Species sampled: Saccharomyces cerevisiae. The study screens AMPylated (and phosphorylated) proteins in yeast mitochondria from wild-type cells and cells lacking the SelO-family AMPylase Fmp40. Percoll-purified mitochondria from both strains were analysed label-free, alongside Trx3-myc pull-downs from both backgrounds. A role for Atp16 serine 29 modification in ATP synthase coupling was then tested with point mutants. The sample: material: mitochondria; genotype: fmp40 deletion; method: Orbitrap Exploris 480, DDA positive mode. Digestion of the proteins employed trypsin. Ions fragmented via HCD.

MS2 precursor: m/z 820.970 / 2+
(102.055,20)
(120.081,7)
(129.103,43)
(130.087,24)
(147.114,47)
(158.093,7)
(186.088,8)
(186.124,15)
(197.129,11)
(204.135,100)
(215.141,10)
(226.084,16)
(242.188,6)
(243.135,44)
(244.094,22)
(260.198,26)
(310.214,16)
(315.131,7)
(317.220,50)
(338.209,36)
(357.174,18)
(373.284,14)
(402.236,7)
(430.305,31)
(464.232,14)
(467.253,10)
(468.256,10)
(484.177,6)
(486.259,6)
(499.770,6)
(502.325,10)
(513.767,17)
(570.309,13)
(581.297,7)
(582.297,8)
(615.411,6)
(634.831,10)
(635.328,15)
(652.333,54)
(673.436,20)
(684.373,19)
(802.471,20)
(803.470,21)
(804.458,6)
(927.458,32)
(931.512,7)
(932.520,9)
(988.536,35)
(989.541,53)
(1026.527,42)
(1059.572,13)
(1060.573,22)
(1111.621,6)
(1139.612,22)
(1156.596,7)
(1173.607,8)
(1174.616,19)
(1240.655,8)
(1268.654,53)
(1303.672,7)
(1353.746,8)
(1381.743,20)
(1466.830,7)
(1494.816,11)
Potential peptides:
  IRDIADNEVIELLK (99%)
Formula: C72H125N19O24; Explained intensity: 39%; Cleavages seen: 7 of 13; From protein: Mitochondrial inner membrane i-AAA protease supercomplex subunit YME1 (YME1, P32795); Taxon: Saccharomyces cerevisiae; Stretches of unproven order: I1-D6, N7-E8
Fragment matches:
immonium E	102.06
y_1-H2O	129.10
y_1-NH3	130.09
y_1	147.11
y_2-H2O	242.19
y_2	260.20
y_3	373.28
b_8²⁺	464.23
y_4	502.33
b_9²⁺	513.77
b_10²⁺	570.31
y_5	615.41
b_11²⁺	634.83
b_11²⁺ isotope	635.33
b_6	684.37
b_8	927.46
b_9	1026.53
a_10	1111.62
b_10	1139.61
a_11	1240.66
b_11	1268.65
a_12	1353.75
b_12	1381.74
a_13	1466.83
b_13	1494.82